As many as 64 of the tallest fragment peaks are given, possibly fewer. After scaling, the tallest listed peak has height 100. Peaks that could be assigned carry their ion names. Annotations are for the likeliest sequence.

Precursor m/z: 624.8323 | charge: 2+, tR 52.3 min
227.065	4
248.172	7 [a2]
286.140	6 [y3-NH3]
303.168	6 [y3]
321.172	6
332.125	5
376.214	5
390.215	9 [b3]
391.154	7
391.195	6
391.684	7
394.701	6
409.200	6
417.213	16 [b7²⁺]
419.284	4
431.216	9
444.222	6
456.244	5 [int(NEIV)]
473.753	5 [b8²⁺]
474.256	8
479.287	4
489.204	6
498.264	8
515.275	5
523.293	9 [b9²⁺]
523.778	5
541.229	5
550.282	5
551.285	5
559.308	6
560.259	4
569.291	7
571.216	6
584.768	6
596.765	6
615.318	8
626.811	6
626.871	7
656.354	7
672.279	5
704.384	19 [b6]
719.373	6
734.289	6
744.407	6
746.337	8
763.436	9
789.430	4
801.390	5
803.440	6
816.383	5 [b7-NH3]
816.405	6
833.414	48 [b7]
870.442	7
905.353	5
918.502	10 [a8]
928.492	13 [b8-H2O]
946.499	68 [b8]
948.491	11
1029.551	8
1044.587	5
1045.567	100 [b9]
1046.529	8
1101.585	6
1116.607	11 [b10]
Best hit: KFNLSNEIVAN, probability 0.99
Modifications: none | Chemical formula: C55H89N15O18 | Error: -0.8 ppm | Matched intensity: 53% | Cleavages seen: 6 of 10 | Cleavage: one end was not made by the enzyme

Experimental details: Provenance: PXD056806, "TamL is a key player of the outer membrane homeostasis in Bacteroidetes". The analysed material came from Flavobacterium johnsoniae. Sample details: medium: CYE medium. Digested with trypsin. The instrument in this experiment was timsTOF Pro.